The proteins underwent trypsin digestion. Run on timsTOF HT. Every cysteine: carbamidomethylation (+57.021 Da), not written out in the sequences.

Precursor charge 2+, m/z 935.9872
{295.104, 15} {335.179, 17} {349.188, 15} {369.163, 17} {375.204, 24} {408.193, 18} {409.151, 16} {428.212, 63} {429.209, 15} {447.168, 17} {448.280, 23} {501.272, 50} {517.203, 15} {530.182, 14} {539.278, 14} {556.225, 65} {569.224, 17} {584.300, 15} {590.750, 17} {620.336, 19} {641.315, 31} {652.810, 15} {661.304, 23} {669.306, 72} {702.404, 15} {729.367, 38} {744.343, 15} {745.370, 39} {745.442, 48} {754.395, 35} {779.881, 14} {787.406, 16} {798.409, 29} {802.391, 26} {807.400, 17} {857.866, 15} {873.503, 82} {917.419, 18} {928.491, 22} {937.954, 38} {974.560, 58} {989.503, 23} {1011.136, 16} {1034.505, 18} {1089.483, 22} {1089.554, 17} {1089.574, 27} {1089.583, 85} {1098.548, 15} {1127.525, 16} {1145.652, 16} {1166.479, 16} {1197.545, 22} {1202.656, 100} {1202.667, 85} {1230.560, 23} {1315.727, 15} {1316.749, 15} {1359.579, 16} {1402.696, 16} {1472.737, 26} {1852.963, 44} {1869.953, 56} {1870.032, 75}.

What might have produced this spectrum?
{"MYNFLLDTGAPTVISTK": "99%"}

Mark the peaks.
[(375.204, "internal NFL"), (409.151, "b3"), (448.280, "y4"), (556.225, "b4"), (641.315, "a5"), (669.306, "b5"), (745.442, "y7"), (873.503, "y9"), (974.560, "y10"), (1089.583, "y11"), (1202.667, "y12"), (1315.727, "y13")]

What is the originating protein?
Aspartyl protease (D1632_09795, A0A3M7LBH0), residues 57 to 73.

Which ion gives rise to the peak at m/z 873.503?
m/z 873.503 represents y9, namely the last 9 residues (GAPTVISTK), charge 1+.

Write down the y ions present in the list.
y4, y7, y9, y10, y11, y12 and y13.

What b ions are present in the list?
b3, b4 and b5.